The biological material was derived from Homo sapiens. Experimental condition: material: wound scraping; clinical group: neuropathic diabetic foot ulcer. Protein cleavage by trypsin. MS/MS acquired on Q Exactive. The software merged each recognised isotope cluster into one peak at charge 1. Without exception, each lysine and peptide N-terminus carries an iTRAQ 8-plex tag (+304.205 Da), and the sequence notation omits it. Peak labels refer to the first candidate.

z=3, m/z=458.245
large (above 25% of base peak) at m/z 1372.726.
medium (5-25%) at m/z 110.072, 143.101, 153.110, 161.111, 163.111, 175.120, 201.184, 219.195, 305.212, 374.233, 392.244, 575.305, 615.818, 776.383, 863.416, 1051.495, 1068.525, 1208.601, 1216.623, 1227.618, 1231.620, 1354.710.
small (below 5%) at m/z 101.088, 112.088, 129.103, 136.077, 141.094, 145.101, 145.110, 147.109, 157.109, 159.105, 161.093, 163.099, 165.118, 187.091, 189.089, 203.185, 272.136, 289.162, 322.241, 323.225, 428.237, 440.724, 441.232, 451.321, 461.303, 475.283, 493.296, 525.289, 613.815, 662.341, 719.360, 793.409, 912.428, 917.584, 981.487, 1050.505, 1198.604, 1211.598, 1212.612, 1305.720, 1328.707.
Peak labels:
m/z 175.12: y1 +R
m/z 289.16: y2 +N
m/z 793.41: y7
m/z 440.72: y8²⁺ +S
m/z 981.49: y9 +T
m/z 392.24: b1 +S
m/z 493.30: b2 +T
m/z 1198.60: b9
m/z 157.11: y1-H2O
m/z 272.14: y2-NH3
m/z 428.24: y3-NH3
m/z 575.31: y4-NH3
m/z 662.34: y5-NH3
m/z 719.36: y6-NH3
m/z 776.38: y7-NH3
m/z 863.42: y8-NH3
m/z 475.28: b2-H2O
m/z 1372.73: precursor
m/z 112.09: imm. R-NH3
m/z 305.21: whole tag
Proposed peptide: STSGGSFRNR
Confidence in the match: confident
Mods: only the fixed ones
Calculated monoisotopic mass: 1371.7162 Da
Cleavages seen: 5 of 9
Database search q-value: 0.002
Protein's organism: Homo sapiens
Termini: one end was not made by the enzyme
Residues the ladder does not order: G4-R8